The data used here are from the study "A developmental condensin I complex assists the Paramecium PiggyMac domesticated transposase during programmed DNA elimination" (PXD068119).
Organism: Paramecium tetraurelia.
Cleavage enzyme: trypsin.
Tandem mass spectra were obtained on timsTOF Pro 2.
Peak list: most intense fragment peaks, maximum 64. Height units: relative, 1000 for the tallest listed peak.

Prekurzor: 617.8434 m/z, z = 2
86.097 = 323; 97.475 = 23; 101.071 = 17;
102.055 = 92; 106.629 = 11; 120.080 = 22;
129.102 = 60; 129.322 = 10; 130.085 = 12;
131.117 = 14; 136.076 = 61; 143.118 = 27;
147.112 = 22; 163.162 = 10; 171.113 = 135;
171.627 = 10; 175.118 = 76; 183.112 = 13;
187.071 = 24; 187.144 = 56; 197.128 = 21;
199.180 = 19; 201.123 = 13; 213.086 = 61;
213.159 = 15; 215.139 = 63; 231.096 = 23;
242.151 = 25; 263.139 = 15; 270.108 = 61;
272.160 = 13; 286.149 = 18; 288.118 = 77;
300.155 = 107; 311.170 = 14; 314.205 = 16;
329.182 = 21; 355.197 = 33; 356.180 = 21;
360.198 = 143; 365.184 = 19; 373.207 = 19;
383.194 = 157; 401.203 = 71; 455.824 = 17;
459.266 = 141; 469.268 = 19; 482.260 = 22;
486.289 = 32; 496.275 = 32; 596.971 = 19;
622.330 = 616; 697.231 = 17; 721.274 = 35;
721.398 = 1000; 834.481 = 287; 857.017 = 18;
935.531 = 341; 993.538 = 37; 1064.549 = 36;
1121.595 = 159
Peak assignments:
175.118  y1+ +R
360.198  y3+ +GQ
459.266  y4+ +V
622.330  y5+ +Y
721.398  y6+ +V
834.481  y7+ +I
935.531  y8+ +T
1121.595  y10+ +GE
171.113  b2+ +LG
300.155  b3+ +E
401.203  b4+ +T
286.149  y2-NH3+
383.194  b4-H2O+
496.275  b5-H2O+
143.118  a2+
272.160  a3+
373.207  a4+
187.071  internal GE
187.144  internal TI-CO
197.128  internal TI-H2O
213.086  internal ET-H2O
213.159  internal IV
215.139  internal TI
231.096  internal ET
263.139  internal VY
270.108  internal GET-H2O
288.118  internal GET
314.205  internal TIV
86.097  imm. L/I
101.071  imm. Q
102.055  imm. E
136.076  imm. Y
Potential peptides:
  LGETIVYVGQR, probability 99%
Mods: none
Formula: C55H91N15O17
Monoisotopic mass: 1233.6717 Da
Neutral mass: 1233.672 Da
Stretches of unproven order: G9-Q10